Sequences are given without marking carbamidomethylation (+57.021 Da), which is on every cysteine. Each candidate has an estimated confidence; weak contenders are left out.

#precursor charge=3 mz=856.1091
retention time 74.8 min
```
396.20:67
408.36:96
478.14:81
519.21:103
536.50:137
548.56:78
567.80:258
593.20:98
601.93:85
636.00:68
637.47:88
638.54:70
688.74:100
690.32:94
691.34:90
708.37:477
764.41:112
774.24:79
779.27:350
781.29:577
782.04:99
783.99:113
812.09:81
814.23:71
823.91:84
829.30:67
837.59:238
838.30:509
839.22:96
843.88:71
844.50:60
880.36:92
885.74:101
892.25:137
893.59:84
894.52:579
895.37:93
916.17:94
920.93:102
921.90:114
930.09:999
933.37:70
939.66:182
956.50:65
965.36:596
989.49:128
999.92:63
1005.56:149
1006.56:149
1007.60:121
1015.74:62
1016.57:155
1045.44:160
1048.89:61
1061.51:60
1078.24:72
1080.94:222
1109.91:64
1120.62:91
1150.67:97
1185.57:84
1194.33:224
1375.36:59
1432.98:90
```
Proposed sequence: HEEGLDTSHQLQADILAATQNLR[Label:13C(6)] (0.99)
Mods: a heavy SILAC label on R23 | Elemental formula: C101[13C]6H174N34O39 | Calculated monoisotopic mass: 2565.2879 Da | Precursor error: +6.9 ppm | Bond coverage: 12 of 22 | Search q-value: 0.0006 | Protein match: Transmembrane protein 119 (Tmem119, Q8R138) | Taxon: Mus musculus | Precursor neutral mass: 2565.305 Da | Residues the ladder does not order: H1-E2, G4-Q10, L11-Q12, N21-R23
Ion assignments:
408.36  y3
536.50  y4
637.47  y5
708.37  y6
779.27  y7
1005.56  y9
1120.62  y10
1432.98  y13
1150.67  y21²⁺
396.20  b3
567.80  b10²⁺
1375.36  b12
688.74  b12²⁺
838.30  b15²⁺
894.52  b16²⁺
930.09  b17²⁺
965.36  b18²⁺
519.21  y4-NH3
690.32  y6-H2O
764.41  b7-H2O
920.93  b17-H2O²⁺
956.50  b18-H2O²⁺
781.29  b14²⁺ or y14²⁺

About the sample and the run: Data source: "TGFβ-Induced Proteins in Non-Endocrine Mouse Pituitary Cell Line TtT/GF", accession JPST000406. The sample material stems from Mus musculus. The sample: strain: TtT/GF; material: cultured cells; silac mix: vehicle (light) and SB431542 TGFβ receptor I inhibitor (heavy); fraction: fraction 3. The protease used was trypsin. The experiment used LTQ Orbitrap as its mass spectrometer. Fragment tolerance: 0.5 m/z.